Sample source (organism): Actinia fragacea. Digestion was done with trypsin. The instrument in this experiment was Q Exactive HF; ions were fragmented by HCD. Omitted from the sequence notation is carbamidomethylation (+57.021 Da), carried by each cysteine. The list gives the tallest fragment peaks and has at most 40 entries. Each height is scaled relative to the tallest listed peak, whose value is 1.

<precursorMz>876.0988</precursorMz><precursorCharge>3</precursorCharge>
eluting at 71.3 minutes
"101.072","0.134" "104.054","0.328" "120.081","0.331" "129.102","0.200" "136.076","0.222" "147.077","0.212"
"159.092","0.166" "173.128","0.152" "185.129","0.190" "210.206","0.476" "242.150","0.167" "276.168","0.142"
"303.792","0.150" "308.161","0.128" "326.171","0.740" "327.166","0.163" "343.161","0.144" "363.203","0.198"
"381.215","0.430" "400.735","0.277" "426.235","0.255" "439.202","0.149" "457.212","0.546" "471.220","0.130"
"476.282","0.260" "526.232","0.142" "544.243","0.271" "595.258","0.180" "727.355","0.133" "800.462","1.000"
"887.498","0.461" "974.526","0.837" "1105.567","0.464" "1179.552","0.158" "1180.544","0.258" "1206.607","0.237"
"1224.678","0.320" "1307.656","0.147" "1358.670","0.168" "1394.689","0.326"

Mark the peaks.
  276.168 y2+
  476.282 y4+
  800.462 y7+
  400.735 y7++
  887.498 y8+
  974.526 y9+
  1105.567 y10+
  1206.607 y11+
  1307.656 y12+
  1394.689 y13+
  326.171 b3+
  457.212 b4+
  544.243 b5+
  308.161 b3-H2O+
  439.202 b4-H2O+
  526.232 b5-H2O+
  242.150 int. IQ
  426.235 int. PQVT
  101.072 immonium Q
  104.054 immonium M

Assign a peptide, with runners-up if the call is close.
* (-17.03)-QLTMSSIQSSSVSTTMSSPQVTVTR, almost certain